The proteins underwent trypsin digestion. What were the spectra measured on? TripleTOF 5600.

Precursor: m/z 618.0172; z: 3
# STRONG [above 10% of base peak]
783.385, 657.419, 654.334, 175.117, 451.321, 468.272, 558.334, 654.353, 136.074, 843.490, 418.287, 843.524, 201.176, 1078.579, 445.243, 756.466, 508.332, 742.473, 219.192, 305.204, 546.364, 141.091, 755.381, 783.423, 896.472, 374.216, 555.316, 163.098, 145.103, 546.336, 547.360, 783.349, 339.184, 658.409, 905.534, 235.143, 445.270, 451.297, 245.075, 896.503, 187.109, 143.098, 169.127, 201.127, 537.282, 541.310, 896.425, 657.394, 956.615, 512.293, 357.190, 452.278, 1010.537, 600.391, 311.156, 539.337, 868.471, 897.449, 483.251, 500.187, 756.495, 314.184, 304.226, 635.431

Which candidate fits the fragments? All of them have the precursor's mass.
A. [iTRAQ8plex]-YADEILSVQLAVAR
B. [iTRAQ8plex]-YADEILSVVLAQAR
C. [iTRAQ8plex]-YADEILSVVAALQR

Candidate B: [iTRAQ8plex]-YADEILSVVLAQAR. Matching b and y ions: 8 for A, 11 for B and 9 for C.

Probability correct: 99%
Annotation: 175.117 y1, 374.216 y3, 445.243 y4, 558.334 y5, 657.394 y6, 756.466 y7, 843.490 y8, 468.272 b1, 654.334 b3, 783.385 b4, 896.472 b5, 357.190 y3-17, 541.310 y5-17, 1078.579 b7-18, 755.381 a4, 136.074 imm. Y